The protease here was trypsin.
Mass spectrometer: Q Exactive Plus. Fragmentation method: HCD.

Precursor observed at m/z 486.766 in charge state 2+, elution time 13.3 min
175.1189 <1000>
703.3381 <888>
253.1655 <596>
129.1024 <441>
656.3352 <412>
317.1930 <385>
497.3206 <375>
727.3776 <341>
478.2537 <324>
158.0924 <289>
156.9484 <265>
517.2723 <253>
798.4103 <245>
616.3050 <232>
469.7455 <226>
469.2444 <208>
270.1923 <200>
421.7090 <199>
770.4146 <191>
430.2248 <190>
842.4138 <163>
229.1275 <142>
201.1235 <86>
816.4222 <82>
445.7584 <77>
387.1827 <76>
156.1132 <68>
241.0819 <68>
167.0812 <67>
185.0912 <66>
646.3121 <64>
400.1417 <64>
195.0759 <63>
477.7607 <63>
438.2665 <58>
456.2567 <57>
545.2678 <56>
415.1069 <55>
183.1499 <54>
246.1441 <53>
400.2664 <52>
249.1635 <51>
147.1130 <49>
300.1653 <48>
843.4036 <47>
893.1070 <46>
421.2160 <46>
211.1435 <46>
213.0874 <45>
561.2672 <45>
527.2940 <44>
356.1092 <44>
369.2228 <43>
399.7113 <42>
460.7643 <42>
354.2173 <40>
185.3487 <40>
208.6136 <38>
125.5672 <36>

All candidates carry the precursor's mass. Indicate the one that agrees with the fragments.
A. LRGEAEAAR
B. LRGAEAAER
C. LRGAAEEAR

A, which is LRGEAEAAR. The counts of b and y ions that match are 13 for A, 8 for B and 8 for C.

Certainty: confident, 99%
Annotation: y1 175.1189; y7 703.3381; b2-NH3 253.1655; b6 656.3352; y3 317.1930; b7 727.3776; p-NH3++ 478.2537; y1-NH3 158.0924; y5 517.2723; b8 798.4103; b2 270.1923; y8-NH3++ 421.7090; a8 770.4146; y8++ 430.2248; y8-NH3 842.4138; y2-NH3 229.1275; y6 646.3121; p-H2O++ 477.7607; b4 456.2567; y3-NH3 300.1653; y8-H2O++ 421.2160; b5 527.2940; b8++ 399.7113